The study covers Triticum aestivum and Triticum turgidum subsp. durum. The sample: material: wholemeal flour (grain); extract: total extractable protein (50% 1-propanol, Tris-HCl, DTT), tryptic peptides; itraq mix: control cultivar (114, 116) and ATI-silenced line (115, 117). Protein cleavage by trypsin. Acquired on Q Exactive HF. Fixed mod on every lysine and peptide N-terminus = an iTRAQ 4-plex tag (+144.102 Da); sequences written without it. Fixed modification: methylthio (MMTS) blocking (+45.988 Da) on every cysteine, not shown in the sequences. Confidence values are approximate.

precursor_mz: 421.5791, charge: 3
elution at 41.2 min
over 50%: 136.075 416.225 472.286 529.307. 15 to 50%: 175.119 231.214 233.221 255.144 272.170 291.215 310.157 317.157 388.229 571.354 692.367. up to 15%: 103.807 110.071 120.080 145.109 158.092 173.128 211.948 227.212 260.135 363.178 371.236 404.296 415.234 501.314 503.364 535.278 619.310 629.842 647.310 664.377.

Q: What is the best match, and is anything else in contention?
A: DGVLYVTVPR, probability 0.99

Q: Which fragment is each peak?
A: {"y(4)": 472.29, "b(3)": 416.23, "b(4)": 529.31, "immonium Y": 136.08, "a(3)": 388.23, "y(5)": 571.35, "y(2)-NH3": 255.14, "y(2)": 272.17, "y(1)": 175.12, "b(2)": 317.16, "b(5)": 692.37, "a(5)": 664.38, "y(3)": 371.24, "intact tag": 145.11, "b(1)": 260.14, "a(4)": 501.31, "y(1)-NH3": 158.09}

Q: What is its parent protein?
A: SHSP domain-containing protein (TRITD_6Av1G082720, A0A9R0XZ08, Triticum turgidum), residues 241 to 250; it is shared, with other genes numbering 3.

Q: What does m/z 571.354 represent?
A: The peak at m/z 571.354 is the ion y(5), which here means the last 5 residues (VTVPR), charge 1+.